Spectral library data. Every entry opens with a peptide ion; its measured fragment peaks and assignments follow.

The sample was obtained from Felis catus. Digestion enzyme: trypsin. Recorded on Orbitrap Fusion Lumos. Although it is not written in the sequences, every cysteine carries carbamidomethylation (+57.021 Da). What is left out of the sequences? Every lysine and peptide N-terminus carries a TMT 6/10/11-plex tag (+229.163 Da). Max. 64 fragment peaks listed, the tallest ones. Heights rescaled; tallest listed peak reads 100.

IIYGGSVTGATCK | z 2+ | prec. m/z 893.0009
picco 100.457: 5
picco 103.672: 4
picco 103.803: 5
picco 108.553: 4
picco 132.079: 6
picco 177.494: 6
picco 185.762: 6
picco 190.653: 6
picco 194.031: 6
picco 230.170: 100 <whole tag>
picco 295.639: 7
picco 297.115: 7
picco 315.259: 38 <a1>
picco 343.254: 77 <b1>
picco 373.427: 7
picco 376.275: 20 <y1>
picco 396.459: 7
picco 421.696: 7
picco 426.085: 10
picco 456.338: 49 <b2>
picco 536.306: 15 <y2>
picco 558.482: 8
picco 558.651: 8
picco 619.401: 18 <b3>
picco 637.351: 10 <y3>
picco 676.419: 10 <b4>
picco 708.391: 11 <y4>
picco 765.406: 15 <y5>
picco 820.475: 18 <b6>
picco 860.919: 14
picco 866.460: 28 <y6>
picco 883.981: 16
picco 919.538: 10 <b7>
picco 1109.583: 22 <y9>
picco 1166.603: 40 <y10>
picco 1329.667: 39 <y11>
picco 1442.750: 36 <y12>
picco 1555.825: 16
picco 1626.864: 12
picco 1627.851: 15
picco 1629.883: 11
picco 1630.876: 18
Confidence: confident, 99%